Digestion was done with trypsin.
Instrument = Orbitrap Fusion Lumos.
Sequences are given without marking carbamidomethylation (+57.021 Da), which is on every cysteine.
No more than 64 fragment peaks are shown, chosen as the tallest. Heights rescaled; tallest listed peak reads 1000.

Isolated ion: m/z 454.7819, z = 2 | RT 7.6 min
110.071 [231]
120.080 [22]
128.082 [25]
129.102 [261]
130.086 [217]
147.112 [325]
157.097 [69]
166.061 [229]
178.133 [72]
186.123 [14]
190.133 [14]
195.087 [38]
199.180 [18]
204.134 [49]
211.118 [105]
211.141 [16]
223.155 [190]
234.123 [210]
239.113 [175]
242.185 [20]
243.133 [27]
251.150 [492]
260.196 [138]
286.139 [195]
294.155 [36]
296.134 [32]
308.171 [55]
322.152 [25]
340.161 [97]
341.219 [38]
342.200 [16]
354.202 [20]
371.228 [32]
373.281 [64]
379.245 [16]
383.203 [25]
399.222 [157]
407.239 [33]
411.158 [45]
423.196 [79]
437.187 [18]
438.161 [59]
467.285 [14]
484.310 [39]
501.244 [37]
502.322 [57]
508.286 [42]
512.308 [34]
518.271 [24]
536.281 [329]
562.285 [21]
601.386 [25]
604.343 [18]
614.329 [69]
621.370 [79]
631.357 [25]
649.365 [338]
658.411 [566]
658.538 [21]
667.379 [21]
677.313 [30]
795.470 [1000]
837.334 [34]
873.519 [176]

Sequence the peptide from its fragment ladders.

The neutral mass calculated from the precursor m/z 454.7819 and charge 2+ is 907.549 Da.

y ladder from the C-terminus, baseline water + proton = 19.018:
y1 147.112: +128.094 = K
y2 260.196: +113.084 = L/I
y3 373.281: +113.085 = L/I
y4 502.322: +129.041 = E
y5 601.386: +99.064 = V
y6 658.411: +57.025 = G
y7 795.470: +137.059 = H
Remainder from the last y ion to MH+: 113.09 = L/I

b series, N-terminal residue first, counted from a proton (1.007):
b2 251.150: +250.143 = a gap that fits H + L/I (order open)
b3 308.171: +57.021 = G
b4 407.239: +99.068 = V
b5 536.281: +129.042 = E
b6 649.365: +113.084 = L/I
The last b ion falls 241.18 short of MH+ minus water, which corresponds to a gap that fits K + L/I (order open)

Peptide: LHGVELLK | calculated mass: 907.549 Da. These steps cannot tell L from I.

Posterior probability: 99%
Fragment annotation: 147.112 is y1; 260.196 is y2; 373.281 is y3; 502.322 is y4; 601.386 is y5; 658.411 is y6; 795.470 is y7; 251.150 is b2; 308.171 is b3; 407.239 is b4; 536.281 is b5; 649.365 is b6; 129.102 is y1-H2O; 130.086 is y1-NH3; 242.185 is y2-H2O; 484.310 is y4-H2O; 518.271 is b5-H2O; 631.357 is b6-H2O; 223.155 is a2; 379.245 is a4; 508.286 is a5; 621.370 is a6; 157.097 is GV internal; 195.087 is HG internal; 243.133 is EL internal; 286.139 is GVE internal; 294.155 is HGV internal; 342.200 is VEL internal; 399.222 is GVEL internal; 423.196 is HGVE internal; 110.071 is imm H